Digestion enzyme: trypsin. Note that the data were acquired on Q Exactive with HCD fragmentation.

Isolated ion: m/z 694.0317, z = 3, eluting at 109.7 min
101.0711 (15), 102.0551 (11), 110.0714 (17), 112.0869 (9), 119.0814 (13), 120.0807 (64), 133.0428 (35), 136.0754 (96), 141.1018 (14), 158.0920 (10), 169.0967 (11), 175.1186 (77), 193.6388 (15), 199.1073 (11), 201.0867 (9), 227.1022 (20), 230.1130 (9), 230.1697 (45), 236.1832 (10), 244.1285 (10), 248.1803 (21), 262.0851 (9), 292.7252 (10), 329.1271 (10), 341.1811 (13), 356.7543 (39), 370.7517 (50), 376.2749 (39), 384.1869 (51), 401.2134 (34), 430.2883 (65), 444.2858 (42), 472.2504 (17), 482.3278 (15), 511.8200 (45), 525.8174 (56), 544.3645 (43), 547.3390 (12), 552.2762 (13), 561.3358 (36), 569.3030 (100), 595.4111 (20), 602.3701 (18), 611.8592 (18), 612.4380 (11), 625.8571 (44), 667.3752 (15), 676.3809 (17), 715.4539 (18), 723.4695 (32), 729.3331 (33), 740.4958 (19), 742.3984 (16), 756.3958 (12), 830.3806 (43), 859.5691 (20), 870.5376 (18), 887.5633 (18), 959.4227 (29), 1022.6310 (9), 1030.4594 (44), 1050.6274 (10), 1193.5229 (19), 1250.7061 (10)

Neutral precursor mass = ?
2079.073 Da, i.e. (m/z − 1.00728) × 3.

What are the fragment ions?
m/z 175.1186: y1
m/z 401.2134: y3
m/z 472.2504: y4
m/z 569.3030: y5
m/z 729.3331: y6
m/z 830.3806: y7
m/z 959.4227: y8
m/z 1030.4594: y9
m/z 1193.5229: y10
m/z 193.6388: b1++
m/z 612.4380: b3
m/z 740.4958: b4
m/z 370.7517: b4++
m/z 887.5633: b5
m/z 444.2858: b5++
m/z 1050.6274: b6
m/z 525.8174: b6++
m/z 561.3358: b7++
m/z 1250.7061: b8
m/z 625.8571: b8++
m/z 676.3809: b9++
m/z 756.3958: b10++
m/z 158.0920: y1-NH3
m/z 384.1869: y3-NH3
m/z 552.2762: y5-NH3
m/z 482.3278: b2-NH3
m/z 595.4111: b3-NH3
m/z 723.4695: b4-NH3
m/z 870.5376: b5-NH3
m/z 667.3752: b9-H2O++
m/z 859.5691: a5
m/z 1022.6310: a6
m/z 141.1018: int(PA-CO)
m/z 169.0967: int(PA)
m/z 199.1073: int(PE-CO)
m/z 201.0867: int(AE)
m/z 227.1022: int(PE)
m/z 262.0851: int(TC(cam))
m/z 329.1271: int(C(cam)PA)
m/z 101.0711: imm. Q
m/z 102.0551: imm. E
m/z 112.0869: imm. R-NH3
m/z 120.0807: imm. F
m/z 133.0428: imm. C(cam)
m/z 136.0754: imm. Y
m/z 230.1697: cleaved tag

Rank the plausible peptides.
(tmt)-RLLQFYAETC(cam)PAPER
Certainty: confident, 99%
Also possible: none

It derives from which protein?
Unconventional myosin-Ic (Myo1c, Q9WTI7), residues 152 to 166.

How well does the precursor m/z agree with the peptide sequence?
The error is -2.0 ppm relative to the theoretical m/z of 694.0331.